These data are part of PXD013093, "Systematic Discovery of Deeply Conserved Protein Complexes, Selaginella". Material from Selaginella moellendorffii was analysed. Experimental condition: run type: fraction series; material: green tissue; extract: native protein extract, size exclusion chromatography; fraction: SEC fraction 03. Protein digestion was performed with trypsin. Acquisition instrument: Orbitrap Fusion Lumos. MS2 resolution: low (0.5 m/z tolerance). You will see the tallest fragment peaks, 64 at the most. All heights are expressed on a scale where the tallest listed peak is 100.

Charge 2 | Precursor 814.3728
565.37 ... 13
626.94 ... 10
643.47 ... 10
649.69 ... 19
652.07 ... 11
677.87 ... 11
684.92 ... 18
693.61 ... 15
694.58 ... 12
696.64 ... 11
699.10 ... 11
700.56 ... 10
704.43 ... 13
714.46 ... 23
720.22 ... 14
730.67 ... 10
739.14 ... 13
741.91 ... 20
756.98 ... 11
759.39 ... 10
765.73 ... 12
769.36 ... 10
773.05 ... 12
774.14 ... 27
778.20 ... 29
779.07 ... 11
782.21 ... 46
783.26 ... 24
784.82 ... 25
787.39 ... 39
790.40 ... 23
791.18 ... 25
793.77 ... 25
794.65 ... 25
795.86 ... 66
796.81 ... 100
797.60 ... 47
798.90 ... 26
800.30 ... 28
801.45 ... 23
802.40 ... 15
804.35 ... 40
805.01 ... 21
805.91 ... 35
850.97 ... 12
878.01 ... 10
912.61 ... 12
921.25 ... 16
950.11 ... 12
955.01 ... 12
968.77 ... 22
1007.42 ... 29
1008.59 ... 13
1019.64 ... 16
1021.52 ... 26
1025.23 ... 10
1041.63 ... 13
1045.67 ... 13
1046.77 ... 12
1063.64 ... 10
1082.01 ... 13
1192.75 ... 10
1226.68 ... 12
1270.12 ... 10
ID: SLSNEEFQQGADFR (prob. 90%)
Modified residues: none
Precursor error: +2.2 ppm
Cleavages seen: 3 of 13
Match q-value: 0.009
From protein: Thioredoxin domain-containing protein (SELMODRAFT_437478, D8QR58)
Position in protein: 1259-1272
Protein's organism: Selaginella moellendorffii
Assigned peaks: y5 (565.37) | y12(2+) (714.46) | b7-NH3 (790.40) | b9 (1063.64) | y10 (1226.68)